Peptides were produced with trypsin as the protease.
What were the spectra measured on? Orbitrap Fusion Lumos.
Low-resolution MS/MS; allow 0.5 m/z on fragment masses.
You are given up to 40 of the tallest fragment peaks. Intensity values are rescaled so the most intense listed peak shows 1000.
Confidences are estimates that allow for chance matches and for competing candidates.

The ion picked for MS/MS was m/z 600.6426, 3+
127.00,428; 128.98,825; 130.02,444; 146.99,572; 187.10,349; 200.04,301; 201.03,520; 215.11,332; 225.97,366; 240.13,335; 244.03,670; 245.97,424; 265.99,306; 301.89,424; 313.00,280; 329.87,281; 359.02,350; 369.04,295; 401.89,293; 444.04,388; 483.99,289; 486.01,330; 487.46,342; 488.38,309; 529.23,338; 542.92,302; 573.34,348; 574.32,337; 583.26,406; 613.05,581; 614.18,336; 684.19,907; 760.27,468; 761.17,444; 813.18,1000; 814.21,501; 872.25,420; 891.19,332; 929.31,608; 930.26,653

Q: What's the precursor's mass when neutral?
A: In daltons, 1798.906, from (m/z − 1.00728) × 3.

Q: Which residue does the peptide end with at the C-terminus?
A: Lysine, i.e. K.

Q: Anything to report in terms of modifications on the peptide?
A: None.

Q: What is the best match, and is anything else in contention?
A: QLGHHIGARNIEDDPK
Confidence: 95%
Competing matches: none close

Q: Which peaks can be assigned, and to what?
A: 146.99 [y1], 244.03 [y2], 359.02 [y3], 329.87 [y8+++], 529.23 [y9++], 573.34 [b5], 486.01 [b9++], 542.92 [b10++], 128.98 [y1-H2O], 225.97 [y2-H2O]

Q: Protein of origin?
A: Nebulin (NEB, P20929), residues 2558 to 2573.

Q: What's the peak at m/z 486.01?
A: m/z 486.01 is identified as b9++, representing the first 9 residues (QLGHHIGAR), charge 2+.

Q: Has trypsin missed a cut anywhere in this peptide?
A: 1; cleavage was missed after R9.

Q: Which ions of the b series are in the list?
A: b5, b9 and b10.